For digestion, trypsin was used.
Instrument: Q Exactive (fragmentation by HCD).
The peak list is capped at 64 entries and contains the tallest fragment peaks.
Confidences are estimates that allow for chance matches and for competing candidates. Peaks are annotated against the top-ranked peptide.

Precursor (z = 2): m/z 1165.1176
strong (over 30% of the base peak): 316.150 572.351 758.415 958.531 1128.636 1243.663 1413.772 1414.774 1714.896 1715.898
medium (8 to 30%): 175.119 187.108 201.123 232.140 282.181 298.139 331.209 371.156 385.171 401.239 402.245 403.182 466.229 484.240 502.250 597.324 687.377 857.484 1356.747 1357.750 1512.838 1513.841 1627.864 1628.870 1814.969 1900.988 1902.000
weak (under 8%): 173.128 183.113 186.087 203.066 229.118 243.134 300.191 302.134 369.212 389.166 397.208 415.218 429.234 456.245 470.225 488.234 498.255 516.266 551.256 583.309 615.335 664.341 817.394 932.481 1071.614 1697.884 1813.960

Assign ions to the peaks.
173.128 a2, 175.119 y1, 183.113 b2-H2O, 187.108 SV internal, 201.123 b2, 203.066 SD internal, 229.118 DI internal, 232.140 y2, 282.181 ISV-H2O internal, 298.139 b3-H2O, 300.191 ISV internal, 302.134 VSD internal, 316.150 b3, 331.209 y3, 389.166 SVSD internal, 401.239 a4, 402.245 y4, 403.182 SDIS internal, 415.218 DISV internal, 429.234 b4, 498.255 b5-H2O, 516.266 b5, 572.351 y6, 597.324 b6-H2O, 615.335 b6, 687.377 y7, 758.415 y8, 817.394 b8, 857.484 y9, 958.531 y10, 1071.614 y11, 1128.636 y12, 1243.663 y13, 1356.747 y14, 1357.750 y14 isotope, 1413.772 y15, 1414.774 y15 isotope, 1512.838 y16, 1513.841 y16 isotope, 1627.864 y17, 1628.870 y17 isotope, 1697.884 y18-NH3, 1714.896 y18, 1715.898 y18 isotope, 1813.960 y19, 1900.988 y20, 1902.000 y20 isotope

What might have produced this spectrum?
{"LSDISVSDVGLDGITVADGLAVGR": 0.99}